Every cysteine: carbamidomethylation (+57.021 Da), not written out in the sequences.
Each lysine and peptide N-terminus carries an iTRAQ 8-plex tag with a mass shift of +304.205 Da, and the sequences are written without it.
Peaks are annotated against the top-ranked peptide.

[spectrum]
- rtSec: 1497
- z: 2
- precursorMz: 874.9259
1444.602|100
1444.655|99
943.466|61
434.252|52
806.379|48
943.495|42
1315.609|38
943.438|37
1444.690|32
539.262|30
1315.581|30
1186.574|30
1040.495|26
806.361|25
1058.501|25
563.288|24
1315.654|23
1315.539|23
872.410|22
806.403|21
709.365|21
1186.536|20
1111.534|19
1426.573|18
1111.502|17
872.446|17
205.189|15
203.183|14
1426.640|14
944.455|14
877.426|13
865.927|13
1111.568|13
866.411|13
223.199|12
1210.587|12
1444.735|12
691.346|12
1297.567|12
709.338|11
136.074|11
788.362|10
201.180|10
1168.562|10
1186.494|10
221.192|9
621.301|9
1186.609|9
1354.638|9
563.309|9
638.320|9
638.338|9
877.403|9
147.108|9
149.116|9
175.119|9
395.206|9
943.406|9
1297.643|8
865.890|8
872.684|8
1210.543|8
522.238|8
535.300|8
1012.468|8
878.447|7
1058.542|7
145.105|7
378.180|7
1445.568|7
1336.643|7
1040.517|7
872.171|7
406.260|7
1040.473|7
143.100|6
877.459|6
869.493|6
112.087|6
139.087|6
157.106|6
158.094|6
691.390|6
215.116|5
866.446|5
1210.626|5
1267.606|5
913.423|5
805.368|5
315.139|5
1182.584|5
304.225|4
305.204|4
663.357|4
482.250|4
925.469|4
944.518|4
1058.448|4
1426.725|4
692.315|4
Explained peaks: 175.119: y(1); 395.206: y(3); 539.262: y(5); 638.320: y(6); 709.365: y(7); 872.410: y(8); 943.466: y(9); 1058.501: y(10); 1186.536: y(11); 1315.581: y(12); 434.252: b(1); 563.288: b(2); 691.346: b(3); 806.379: b(4); 877.426: b(5); 1040.473: b(6); 1111.534: b(7); 1210.587: b(8); 1267.606: b(9); 1354.638: b(10); 158.094: y(1)-NH3; 215.116: y(2)-NH3; 378.180: y(3)-NH3; 522.238: y(5)-NH3; 621.301: y(6)-NH3; 925.469: y(9)-H2O; 1297.567: y(12)-H2O; 788.362: b(4)-H2O; 1336.643: b(10)-H2O; 406.260: a(1); 535.300: a(2); 663.357: a(3); 1182.584: a(8); 865.927: precursor-H2O++; 866.411: precursor-NH3++; 112.087: immonium R-NH3; 136.074: immonium Y
Rank 1: EEQDAYAVGSYGR
P(correct): 99%
Competing matches: nothing close
Mods: only the fixed ones
Chemical formula: C68[13C]7H113N20[15N]O27
Calculated mass: 1747.8320 Da
Backbone bonds with an ion: 11 of 12
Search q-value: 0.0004
Taxon: Felis catus

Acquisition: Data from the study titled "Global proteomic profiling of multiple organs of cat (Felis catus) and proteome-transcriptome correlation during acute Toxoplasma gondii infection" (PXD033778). Organism of origin: Felis catus. Experimental condition: time: 7 days post-infection. Peptides were generated by digestion with trypsin. Data acquired on TripleTOF 5600.